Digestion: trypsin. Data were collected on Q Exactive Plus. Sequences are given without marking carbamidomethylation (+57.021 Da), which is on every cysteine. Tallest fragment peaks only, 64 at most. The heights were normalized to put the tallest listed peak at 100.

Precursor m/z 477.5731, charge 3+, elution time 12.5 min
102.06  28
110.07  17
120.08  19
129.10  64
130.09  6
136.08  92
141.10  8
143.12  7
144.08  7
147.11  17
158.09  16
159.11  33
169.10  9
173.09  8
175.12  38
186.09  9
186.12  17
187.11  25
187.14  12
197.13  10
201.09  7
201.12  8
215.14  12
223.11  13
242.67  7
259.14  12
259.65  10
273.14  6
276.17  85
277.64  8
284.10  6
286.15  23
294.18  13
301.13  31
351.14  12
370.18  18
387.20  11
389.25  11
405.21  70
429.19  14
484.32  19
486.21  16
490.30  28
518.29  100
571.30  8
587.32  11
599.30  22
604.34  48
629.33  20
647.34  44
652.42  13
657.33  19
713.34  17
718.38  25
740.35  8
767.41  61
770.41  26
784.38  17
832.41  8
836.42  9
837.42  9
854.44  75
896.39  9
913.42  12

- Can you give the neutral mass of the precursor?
  A neutral mass of 1429.697 Da follows from (m/z − 1.00728) × 3.

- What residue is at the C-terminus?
  That is arginine (R).

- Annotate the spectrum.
  y1 +R = 175.12; y2 +T = 276.17; y3 +E = 405.21; y4 +I = 518.29; y4^2 = 259.65; y5 +E = 647.34; y6 +A = 718.38; y7 +N = 832.41; b2 +YH = 301.13; b3 +Q = 429.19; b4 +G = 486.21; b5 +I = 599.30; b6 +N = 713.34; b7 +A = 784.38; b8 +E = 913.42; y1-NH3 = 158.09; y2-NH3 = 259.14; y3-H2O = 387.20; y5-H2O = 629.33; b8-NH3 = 896.39; a2 = 273.14; a5 = 571.30; internal AE-CO = 173.09; internal QG = 186.09; internal AE = 201.09; imm E = 102.06; imm H = 110.07; imm Y = 136.08

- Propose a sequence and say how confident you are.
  {"YHQGINAEIETR": "99%"}

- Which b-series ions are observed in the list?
  b2, b3, b4, b5, b6, b7 and b8.

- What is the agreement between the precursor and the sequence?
  The calculated m/z equals 477.5723; accordingly, the error equals +1.7 ppm.